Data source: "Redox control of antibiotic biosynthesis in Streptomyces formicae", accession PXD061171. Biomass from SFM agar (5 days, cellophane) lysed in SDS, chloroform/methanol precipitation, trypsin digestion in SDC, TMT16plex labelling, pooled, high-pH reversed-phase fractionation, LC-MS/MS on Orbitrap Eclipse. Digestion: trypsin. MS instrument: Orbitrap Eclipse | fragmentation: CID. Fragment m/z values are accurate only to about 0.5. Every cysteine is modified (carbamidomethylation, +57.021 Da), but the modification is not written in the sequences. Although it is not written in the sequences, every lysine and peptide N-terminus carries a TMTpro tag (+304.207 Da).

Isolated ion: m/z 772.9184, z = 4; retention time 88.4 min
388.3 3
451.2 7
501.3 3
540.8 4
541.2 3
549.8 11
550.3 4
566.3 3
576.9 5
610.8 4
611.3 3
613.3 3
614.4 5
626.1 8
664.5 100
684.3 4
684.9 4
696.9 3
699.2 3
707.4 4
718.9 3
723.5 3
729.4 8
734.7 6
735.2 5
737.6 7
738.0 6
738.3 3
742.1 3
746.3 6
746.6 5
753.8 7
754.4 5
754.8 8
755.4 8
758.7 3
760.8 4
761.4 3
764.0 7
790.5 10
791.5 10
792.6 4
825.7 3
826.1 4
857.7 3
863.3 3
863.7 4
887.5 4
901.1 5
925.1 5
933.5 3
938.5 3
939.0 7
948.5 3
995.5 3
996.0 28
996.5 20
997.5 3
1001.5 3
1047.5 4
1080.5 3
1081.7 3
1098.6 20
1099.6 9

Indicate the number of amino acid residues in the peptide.
26 residues.

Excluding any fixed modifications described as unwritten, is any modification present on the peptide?
No, nothing to report.

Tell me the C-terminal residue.
It is arginine (R).

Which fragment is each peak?
388.3 [y4]; 614.4 [y6]; 729.4 [y7]; 887.5 [y9]; 1001.5 [y10]; 1098.6 [y11]; 549.8 [y11(2+)]; 996.0 [b15(2+)]; 664.5 [b15(3+)]; 1099.6 [y11 13C]

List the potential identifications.
LARPDRPDAVYGLFDPNGTDLLAAAR 0.99

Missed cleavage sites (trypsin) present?
It has none.